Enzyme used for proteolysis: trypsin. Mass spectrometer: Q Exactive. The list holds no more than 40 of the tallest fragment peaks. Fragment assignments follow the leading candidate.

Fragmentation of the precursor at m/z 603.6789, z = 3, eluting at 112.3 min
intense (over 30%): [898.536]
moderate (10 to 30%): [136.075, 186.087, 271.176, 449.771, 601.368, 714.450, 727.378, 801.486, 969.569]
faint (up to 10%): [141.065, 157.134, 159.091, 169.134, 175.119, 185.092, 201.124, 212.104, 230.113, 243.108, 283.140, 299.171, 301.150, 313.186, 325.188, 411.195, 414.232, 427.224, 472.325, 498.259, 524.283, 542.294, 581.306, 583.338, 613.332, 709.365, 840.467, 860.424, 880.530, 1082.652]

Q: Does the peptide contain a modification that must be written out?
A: No modification to report.

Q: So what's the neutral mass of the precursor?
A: That works out to 1808.015 Da: (m/z − 1.00728) × 3.

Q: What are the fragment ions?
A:
* 175.119 = y1
* 185.092 = internal-PS
* 186.087 = b3
* 201.124 = internal-SI
* 212.104 = internal-TQ-18
* 230.113 = internal-TQ
* 271.176 = y2-17
* 283.140 = internal-ATQ-18
* 299.171 = b4
* 301.150 = internal-ATQ
* 313.186 = internal-QIA
* 414.232 = internal-ATQI
* 427.224 = b6
* 449.771 = y8^2
* 472.325 = y4
* 498.259 = b7
* 581.306 = b8-18
* 601.368 = y5
* 709.365 = b9-18
* 714.450 = y6
* 727.378 = b9
* 801.486 = y7
* 840.467 = b10
* 880.530 = y8-18
* 898.536 = y8
* 969.569 = y9
* 1082.652 = y10

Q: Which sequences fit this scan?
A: GGALGAATQIAPSIEALLR
Conf.: secure, 99%

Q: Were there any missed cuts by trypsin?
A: It has none.

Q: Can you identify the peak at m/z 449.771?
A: m/z 449.771 is assigned as y8^2, that is, the last 8 residues (PSIEALLR), charge 2+.

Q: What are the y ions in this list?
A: y1, y4, y5, y6, y7, y8, y9 and y10.

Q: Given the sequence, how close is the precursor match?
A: The error is -0.4 ppm, given a calculated m/z of 603.6791.